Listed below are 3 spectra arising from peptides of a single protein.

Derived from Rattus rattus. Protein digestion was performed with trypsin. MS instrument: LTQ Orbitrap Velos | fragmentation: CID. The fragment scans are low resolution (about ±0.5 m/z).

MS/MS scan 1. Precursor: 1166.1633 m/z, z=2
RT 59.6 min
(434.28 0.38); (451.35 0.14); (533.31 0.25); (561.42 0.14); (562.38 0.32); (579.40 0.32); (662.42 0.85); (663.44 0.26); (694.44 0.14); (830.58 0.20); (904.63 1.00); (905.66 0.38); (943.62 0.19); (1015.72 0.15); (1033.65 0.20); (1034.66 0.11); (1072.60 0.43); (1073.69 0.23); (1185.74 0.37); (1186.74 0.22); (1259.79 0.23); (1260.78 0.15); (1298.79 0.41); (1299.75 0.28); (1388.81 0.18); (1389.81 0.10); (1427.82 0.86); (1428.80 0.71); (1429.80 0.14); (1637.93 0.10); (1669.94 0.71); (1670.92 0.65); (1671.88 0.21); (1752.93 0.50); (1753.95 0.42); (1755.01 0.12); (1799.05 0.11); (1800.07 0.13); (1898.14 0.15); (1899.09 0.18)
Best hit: [+304.2054]-EVEPALELLEPIDQK[+304.2054] (0.99)
Interpreted peaks: 904.63 is y5, 1427.82 is b10, 662.42 is b3, 1669.94 is y12, 1428.80 is b10 iso1, 1670.92 is y12 iso1, 1752.93 is b13, 1072.60 is b7, 1753.95 is b13 iso1, 1298.79 is b9, 434.28 is b1, 905.66 is y5 iso1, 1185.74 is b8, 562.38 is y2-17, 579.40 is y2, 1299.75 is b9 iso1, 663.44 is b3 iso1, 533.31 is b2, 1259.79 is y8, 1073.69 is b7 iso1, 1186.74 is b8 iso1, 830.58 is b5, 1033.65 is y6, 943.62 is b6, 1388.81 is y9, 1899.09 is y14 iso1, 1898.14 is y14, 1260.78 is y8 iso1, 451.35 is y1, 561.42 is y2-18, 694.44 is y3, 1800.07 is y13 iso1, 1799.05 is y13, 1034.66 is y6 iso1, 1389.81 is y9 iso1, 1637.93 is b12

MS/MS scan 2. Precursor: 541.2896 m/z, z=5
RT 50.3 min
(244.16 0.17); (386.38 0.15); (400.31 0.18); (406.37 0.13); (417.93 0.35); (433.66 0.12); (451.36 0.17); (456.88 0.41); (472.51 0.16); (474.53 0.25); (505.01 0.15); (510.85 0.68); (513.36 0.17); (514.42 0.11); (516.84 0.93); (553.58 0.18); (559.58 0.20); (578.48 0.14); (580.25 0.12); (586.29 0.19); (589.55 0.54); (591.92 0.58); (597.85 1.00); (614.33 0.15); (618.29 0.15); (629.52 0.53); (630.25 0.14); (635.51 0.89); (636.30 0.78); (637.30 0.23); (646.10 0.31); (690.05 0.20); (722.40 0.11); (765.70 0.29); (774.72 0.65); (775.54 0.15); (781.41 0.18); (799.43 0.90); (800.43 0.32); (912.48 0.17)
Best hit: [+304.2054]-TDDYLDQPC[+57.0215]LETINRIK[+304.2054] (0.99)
Interpreted peaks: 597.85 is y12(3+), 516.84 is y10(3+), 799.43 is b4, 635.51 is y13(3+), 774.72 is y10(2+), 589.55 is y7(2+), 417.93 is y4(2+), 800.43 is b4 iso1, 646.10 is y8(2+), 765.70 is y10-18(2+), 474.53 is y5(2+), 690.05 is y14(3+), 559.58 is y11(3+), 781.41 is b4-18, 912.48 is b5, 451.36 is y1, 578.48 is b7(2+), 406.37 is b1

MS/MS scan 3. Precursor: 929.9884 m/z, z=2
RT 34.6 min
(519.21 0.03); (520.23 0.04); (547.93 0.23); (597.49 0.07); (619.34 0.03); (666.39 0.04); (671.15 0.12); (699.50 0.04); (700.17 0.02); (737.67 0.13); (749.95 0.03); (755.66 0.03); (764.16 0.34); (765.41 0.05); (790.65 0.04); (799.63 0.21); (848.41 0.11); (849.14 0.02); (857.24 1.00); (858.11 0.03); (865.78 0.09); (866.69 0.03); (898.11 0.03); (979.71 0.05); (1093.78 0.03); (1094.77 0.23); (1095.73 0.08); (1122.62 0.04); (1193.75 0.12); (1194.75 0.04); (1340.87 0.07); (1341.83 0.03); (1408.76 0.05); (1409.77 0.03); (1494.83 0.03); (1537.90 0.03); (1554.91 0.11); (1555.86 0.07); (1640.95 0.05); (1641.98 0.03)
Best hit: [+304.2054]-K[+304.2054]QNDVFGEADQ (0.99)
Interpreted peaks: 857.24 is b10(2+), 764.16 is b8(2+), 1094.77 is b4, 799.63 is b9(2+), 737.67 is b1, 671.15 is b6(2+), 1193.75 is b5, 865.78 is b2, 1095.73 is b4 iso1, 597.49 is b5(2+), 1340.87 is b6, 979.71 is b3, 765.41 is y7, 666.39 is y6, 1194.75 is b5 iso1, 699.50 is b7(2+), 1122.62 is y10, 866.69 is b2 iso1, 519.21 is y5, 1341.83 is b6 iso1

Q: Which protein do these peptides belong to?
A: Rab GDP dissociation inhibitor alpha (Gdi1, P50398, Rattus norvegicus).

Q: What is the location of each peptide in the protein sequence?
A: TDDYLDQPCLETINRIK (194-210), EVEPALELLEPIDQK (365-379), KQNDVFGEADQ (437-447).

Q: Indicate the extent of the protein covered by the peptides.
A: Of the 447 residues in the protein, the peptides cover 43, or 10%.